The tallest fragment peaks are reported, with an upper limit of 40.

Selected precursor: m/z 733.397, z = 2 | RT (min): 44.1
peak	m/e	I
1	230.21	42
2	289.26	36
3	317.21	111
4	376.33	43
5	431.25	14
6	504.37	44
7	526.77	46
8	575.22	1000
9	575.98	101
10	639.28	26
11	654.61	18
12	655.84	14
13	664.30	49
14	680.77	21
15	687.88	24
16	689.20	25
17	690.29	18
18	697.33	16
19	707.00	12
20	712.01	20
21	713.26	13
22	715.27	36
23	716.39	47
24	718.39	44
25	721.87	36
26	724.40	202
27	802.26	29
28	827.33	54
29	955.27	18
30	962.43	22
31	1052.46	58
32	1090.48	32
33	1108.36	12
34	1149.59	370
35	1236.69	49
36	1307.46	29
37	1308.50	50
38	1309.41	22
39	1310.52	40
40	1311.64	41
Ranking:
- (tmt)-SPPQYC(cam)GAK(tmt): 0.99
Monoisotopic mass: 1464.7801 Da
Cleavages seen: 6 of 8
Protein match: T-box brain protein 1 (Tbr1, Q64336)
Position in protein: 549-557
Precursor neutral mass: 1464.779 Da
Order taken from the database: P3-Q4, G7-A8
Peak labels: {"376.33": "y1", "504.37": "y3", "664.30": "y4", "827.33": "y5", "1052.46": "y7", "526.77": "y7++", "1149.59": "y8", "575.22": "y8++", "317.21": "b1", "639.28": "b4", "802.26": "b5", "962.43": "b6", "1090.48": "b8", "289.26": "a1", "724.40": "parent-H2O++"}

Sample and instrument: Organism: Mus musculus. Cleavage enzyme: trypsin. Fragmentation: CID. Low-resolution MS/MS; allow 0.5 m/z on fragment masses.